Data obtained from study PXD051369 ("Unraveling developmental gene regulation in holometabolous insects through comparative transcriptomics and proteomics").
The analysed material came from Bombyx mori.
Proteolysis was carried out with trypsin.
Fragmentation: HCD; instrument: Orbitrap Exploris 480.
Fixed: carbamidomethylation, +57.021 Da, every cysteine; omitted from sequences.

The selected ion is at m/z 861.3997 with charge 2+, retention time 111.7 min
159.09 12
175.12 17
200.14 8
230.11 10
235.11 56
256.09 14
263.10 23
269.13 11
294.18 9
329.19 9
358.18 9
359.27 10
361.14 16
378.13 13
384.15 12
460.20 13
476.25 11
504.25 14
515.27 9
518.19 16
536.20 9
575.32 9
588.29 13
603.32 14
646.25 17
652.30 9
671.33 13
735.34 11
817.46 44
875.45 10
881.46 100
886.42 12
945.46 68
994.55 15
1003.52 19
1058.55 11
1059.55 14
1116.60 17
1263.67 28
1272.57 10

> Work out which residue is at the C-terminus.
That is lysine (K).

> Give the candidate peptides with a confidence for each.
  DFDGTQIPIM(ox)M(ox)FFK [0.99]

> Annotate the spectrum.
235.11 is a2 | 263.10 is b2 | 294.18 is y2 | 358.18 is internal PIM(ox) | 378.13 is b3 | 518.19 is b5-18 | 536.20 is b5 | 588.29 is y4 | 646.25 is b6-18 | 671.33 is y5-64 | 881.46 is y7-64 | 945.46 is y7 | 994.55 is y8-64 | 1058.55 is y8 | 1059.55 is y8 iso1

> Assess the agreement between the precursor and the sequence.
The theoretical value, m/z 861.3993, yields a relative error of +0.5 ppm.

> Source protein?
Translationally-controlled tumor protein homolog (Tctp, Q75VN3), residues 151 to 164 (not unique: other genes encoding it, 1).

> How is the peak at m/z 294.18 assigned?
The peak at m/z 294.18 is assigned to y2, which represents the last 2 residues (FK), charge 1+.